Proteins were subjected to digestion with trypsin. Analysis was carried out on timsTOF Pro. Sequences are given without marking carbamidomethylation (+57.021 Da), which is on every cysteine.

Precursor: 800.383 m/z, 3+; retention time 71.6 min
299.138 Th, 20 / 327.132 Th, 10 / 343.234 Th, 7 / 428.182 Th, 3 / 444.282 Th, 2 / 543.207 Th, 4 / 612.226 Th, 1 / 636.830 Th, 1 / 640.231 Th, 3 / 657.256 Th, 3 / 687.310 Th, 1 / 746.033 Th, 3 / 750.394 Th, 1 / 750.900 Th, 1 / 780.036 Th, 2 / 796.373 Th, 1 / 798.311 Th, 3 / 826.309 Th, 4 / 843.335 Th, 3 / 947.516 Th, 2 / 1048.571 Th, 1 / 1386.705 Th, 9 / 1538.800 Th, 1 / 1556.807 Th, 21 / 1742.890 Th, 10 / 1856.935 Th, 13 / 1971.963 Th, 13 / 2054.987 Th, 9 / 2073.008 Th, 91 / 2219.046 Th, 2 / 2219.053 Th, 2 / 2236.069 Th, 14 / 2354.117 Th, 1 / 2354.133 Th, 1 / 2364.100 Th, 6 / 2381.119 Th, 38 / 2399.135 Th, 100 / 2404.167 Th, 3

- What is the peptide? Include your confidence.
  #1 YYTDNWGINSHTFNIETPVK (99%)

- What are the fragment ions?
  343.234 is y3, 444.282 is y4, 947.516 is y8, 1048.571 is y9, 636.830 is y11++, 1386.705 is y12, 750.394 is y13++, 1556.807 is y14, 1742.890 is y15, 1856.935 is y16, 1971.963 is y17, 2073.008 is y18, 2236.069 is y19, 746.033 is y19+++, 327.132 is b2, 428.182 is b3, 543.207 is b4, 657.256 is b5, 843.335 is b6, 1538.800 is y14-H2O, 2054.987 is y18-H2O, 2219.046 is y19-NH3, 640.231 is b5-NH3, 826.309 is b6-NH3, 299.138 is a2, 2399.135 is precursor, 750.900 is y13++ 13C